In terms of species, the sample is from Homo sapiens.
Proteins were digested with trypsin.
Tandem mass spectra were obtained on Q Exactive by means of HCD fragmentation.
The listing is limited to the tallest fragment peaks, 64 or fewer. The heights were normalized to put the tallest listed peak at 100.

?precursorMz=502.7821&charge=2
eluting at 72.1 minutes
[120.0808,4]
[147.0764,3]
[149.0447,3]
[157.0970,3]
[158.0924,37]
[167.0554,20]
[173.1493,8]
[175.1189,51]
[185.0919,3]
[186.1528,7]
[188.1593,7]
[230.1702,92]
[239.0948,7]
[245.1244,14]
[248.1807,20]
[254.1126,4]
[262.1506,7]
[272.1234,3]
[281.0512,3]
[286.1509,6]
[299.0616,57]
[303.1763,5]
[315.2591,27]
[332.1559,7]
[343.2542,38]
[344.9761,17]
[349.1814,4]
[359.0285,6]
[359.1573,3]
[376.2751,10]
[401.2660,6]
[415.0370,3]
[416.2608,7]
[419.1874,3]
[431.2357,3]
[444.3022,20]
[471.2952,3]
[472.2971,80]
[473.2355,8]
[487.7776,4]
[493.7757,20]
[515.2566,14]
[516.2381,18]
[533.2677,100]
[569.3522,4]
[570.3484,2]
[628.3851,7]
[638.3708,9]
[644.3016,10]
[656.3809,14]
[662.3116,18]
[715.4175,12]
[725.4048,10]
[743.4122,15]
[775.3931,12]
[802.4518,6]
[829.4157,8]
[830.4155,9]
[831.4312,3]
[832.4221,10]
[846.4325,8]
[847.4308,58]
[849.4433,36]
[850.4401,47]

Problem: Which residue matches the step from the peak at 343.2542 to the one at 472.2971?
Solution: Here the gap is 129.0429, a match for glutamate (E) with its residue mass of 129.0426.

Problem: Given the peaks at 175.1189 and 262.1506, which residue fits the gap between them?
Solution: Peak-to-peak difference 87.0317; matches serine (S), residue mass 87.0320.

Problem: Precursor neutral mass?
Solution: Using (m/z − 1.00728) × 2, the mass is 1003.550 Da.

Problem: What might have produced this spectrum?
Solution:
  (tmt)-IEPSSSR (0.99)

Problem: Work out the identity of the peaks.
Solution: 157.0970 = internal-PS-CO, 158.0924 = y1-NH3, 175.1189 = y1, 185.0919 = internal-PS, 230.1702 = tag ion, 245.1244 = y2-NH3, 254.1126 = internal-PSS-H2O, 262.1506 = y2, 272.1234 = internal-PSS, 315.2591 = a1, 332.1559 = y3-NH3, 343.2542 = b1, 349.1814 = y3, 359.1573 = internal-PSSS, 419.1874 = y4-NH3, 444.3022 = a2, 472.2971 = b2, 493.7757 = precursor-H2O^2+, 515.2566 = y5-H2O, 516.2381 = y5-NH3, 533.2677 = y5, 569.3522 = b3, 628.3851 = a4, 638.3708 = b4-H2O, 644.3016 = y6-H2O, 656.3809 = b4, 662.3116 = y6, 715.4175 = a5, 725.4048 = b5-H2O, 743.4122 = b5

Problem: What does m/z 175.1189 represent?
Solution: m/z 175.1189 represents y1, namely the last residue (R), charge 1+.

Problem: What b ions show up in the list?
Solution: b1, b2, b3, b4 and b5.

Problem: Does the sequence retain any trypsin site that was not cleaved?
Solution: None present.

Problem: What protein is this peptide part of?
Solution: Basement membrane-specific heparan sulfate proteoglycan core protein (HSPG2, P98160), residues 2831 to 2837.